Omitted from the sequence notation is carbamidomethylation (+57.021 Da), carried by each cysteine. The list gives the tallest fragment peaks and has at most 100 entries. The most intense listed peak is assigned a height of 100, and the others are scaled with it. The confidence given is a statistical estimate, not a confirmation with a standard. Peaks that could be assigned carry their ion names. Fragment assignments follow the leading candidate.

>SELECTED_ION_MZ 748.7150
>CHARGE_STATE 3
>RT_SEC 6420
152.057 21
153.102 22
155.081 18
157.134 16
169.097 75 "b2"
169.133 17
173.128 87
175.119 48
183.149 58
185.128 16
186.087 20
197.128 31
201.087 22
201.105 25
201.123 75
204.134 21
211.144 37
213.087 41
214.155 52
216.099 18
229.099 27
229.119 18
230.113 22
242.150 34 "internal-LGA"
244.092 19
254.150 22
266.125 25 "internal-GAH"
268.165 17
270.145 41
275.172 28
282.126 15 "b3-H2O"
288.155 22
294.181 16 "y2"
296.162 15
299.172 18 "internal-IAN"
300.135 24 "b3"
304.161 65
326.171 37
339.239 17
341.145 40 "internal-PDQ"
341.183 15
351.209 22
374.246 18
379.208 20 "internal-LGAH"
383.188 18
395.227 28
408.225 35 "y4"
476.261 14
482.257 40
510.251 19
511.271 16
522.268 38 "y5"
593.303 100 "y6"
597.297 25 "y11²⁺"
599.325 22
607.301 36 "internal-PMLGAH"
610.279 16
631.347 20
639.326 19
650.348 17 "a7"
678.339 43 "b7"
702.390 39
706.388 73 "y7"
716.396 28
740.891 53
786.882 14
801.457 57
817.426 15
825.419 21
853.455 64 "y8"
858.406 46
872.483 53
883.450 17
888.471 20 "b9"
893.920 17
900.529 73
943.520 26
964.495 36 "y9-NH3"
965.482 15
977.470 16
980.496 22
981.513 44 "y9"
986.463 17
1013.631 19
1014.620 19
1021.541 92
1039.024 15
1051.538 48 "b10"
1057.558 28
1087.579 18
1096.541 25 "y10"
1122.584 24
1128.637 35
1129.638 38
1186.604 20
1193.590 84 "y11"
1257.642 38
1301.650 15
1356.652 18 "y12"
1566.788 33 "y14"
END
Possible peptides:
- APMLGAHPLYPDQFIANGGFK: 98%
Elemental formula: C105H154N26O27S | Calculated mass: 2243.1197 Da | Precursor error: +1.5 ppm | Explained intensity: 32% | Backbone bonds with an ion: 13 of 20 | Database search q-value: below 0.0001 | Neutral mass: 2243.123 Da | Residues whose order the peaks leave open: A1-P2, L4-H7, P8-L9, F20-K21
Probable co-eluting peptide: SLSLSALGDNYTPVGHVLDER, charge 3, m/z 748.38; its peaks: y1 (175.119); b2 (201.123); b3 (288.155); y2 (304.161); y7 (825.419); y9 (1021.541); y10 (1122.584)

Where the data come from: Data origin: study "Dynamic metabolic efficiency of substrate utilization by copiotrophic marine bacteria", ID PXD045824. The study covers Alteromonas macleodii and Ruegeria pomeroyi DSS-3. Sample details: strain: DSS-3; material: cells; medium: glucose + acetate. The digest was prepared with trypsin. Data acquired on Orbitrap Fusion.